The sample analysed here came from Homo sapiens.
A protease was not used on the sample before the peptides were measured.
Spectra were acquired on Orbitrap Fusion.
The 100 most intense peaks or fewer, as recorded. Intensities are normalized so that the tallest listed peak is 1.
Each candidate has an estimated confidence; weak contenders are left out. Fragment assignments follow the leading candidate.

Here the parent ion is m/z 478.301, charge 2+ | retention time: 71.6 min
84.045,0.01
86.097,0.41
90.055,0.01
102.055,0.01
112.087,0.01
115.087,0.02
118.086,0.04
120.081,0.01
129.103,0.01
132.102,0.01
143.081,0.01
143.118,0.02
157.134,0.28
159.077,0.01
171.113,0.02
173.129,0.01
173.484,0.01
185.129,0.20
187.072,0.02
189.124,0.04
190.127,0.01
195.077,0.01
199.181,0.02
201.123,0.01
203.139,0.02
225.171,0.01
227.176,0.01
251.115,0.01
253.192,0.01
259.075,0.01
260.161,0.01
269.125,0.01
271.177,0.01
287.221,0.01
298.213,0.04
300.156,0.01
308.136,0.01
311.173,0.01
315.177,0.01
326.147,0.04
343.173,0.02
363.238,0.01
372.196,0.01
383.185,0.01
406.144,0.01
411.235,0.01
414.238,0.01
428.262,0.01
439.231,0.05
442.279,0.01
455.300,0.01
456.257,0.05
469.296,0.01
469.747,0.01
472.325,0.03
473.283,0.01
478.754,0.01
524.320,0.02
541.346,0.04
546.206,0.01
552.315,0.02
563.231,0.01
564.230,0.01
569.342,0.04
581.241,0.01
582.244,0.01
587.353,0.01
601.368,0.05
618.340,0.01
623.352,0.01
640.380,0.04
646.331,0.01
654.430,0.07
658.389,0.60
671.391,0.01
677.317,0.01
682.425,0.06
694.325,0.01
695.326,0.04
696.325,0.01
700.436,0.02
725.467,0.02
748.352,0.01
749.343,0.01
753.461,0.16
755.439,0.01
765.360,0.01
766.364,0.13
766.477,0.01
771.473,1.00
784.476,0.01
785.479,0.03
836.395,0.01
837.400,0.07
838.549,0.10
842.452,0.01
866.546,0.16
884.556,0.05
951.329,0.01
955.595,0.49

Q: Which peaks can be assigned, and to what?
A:
90.055: y1+
203.139: y2+
472.325: y4+
601.368: y5+
658.389: y6+
771.473: y7+
884.556: y8+
185.129: b2+
298.213: b3+
640.380: b6+
753.461: b7+
866.546: b8+
455.300: y4-NH3+
623.352: b6-NH3+
157.134: a2+
725.467: a7+
838.549: a8+
469.296: prec-H2O++
955.595: prec+
143.118: internal-LG-CO
159.077: internal-GE-CO
171.113: internal-LG
187.072: internal-GE
199.181: internal-LL-CO
227.176: internal-LL
300.156: internal-LGE
343.173: internal-GER
456.257: internal-LGER
84.045: immonium E-H2O
86.097: immonium L/I
102.055: immonium E
112.087: immonium R-NH3

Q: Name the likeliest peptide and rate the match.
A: ALLGERLLA
Match confidence: 0.99
Probable second peptide in the scan: QM[Oxidation]FSAIAAV (2+, m/z 477.24): y1+ 118.086, y2+ 189.124, y3+ 260.161, b5+ 581.241, b6+ 694.325, b7+ 765.360, b8+ 836.395